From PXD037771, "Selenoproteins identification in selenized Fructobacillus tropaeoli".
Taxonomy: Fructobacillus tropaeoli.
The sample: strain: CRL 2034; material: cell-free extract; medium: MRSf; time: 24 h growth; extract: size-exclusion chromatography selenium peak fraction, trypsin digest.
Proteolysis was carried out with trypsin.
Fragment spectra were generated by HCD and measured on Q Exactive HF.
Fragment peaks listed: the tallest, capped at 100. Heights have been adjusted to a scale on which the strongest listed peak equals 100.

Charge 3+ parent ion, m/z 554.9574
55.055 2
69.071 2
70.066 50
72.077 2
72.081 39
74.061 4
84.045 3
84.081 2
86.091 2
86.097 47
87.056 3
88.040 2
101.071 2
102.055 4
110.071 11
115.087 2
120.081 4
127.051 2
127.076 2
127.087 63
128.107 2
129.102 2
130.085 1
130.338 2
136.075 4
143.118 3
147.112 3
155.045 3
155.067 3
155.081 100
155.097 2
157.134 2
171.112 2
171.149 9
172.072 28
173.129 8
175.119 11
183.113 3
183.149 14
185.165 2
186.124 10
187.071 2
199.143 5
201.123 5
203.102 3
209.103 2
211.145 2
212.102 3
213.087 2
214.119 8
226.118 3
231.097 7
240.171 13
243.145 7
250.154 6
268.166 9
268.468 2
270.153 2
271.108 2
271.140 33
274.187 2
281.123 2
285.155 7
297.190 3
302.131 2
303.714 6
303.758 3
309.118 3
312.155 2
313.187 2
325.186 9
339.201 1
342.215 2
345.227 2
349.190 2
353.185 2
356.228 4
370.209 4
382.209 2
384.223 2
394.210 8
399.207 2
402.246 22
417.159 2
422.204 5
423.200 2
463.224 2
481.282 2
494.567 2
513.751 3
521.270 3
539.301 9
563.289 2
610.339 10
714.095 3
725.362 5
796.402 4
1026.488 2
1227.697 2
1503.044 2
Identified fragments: y1 175.119; y2 274.187; y3 345.227; y4 402.246; y5 539.301; y5(2+) 270.153; y6 610.339; y7 725.362; y8 796.402; y9(2+) 463.224; y10 1026.488; y10(2+) 513.751; y11(2+) 563.289; b2 155.081; b3 268.166; b4 325.186; b3-18 250.154; b5-17 422.204; b6-17 521.270; a2 127.087; a3 240.171; a4 297.190; int IG-28 143.118; int IG 171.112; int VV-28 171.149; int GN 172.072; int VT-28 173.129; int VT-18 183.113; int PI-28 183.149; int NV-28 186.124; int AD 187.071; int VV 199.143; int VT 201.123; int TE-28 203.102; int AH 209.103; int PI 211.145; int TE-18 213.087; int NV 214.119; int TE 231.097; int GNV 271.140; int IGN 285.155; int TEA 302.131; int NVV 313.187; int GNVV 370.209; int PIGN 382.209; int IGNV 384.223; int TEAD 417.159; imm P 70.066; imm V 72.081; imm T 74.061; imm E-18 84.045; imm L/I 86.097; imm N 87.056; imm D 88.040; imm E 102.055; imm H 110.071
Matches:
1) GPIGNVVTEADAHGAVR, 99%
Modified residues: none
Theoretical neutral mass: 1661.8485 Da
Precursor error: +1.1 ppm
Backbone bonds with an ion: 14 of 16
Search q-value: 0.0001
Protein match: 33 kDa chaperonin (hslO, A0ABN9YQT4)
Position in protein: 72-88
Organism: Fructobacillus tropaeoli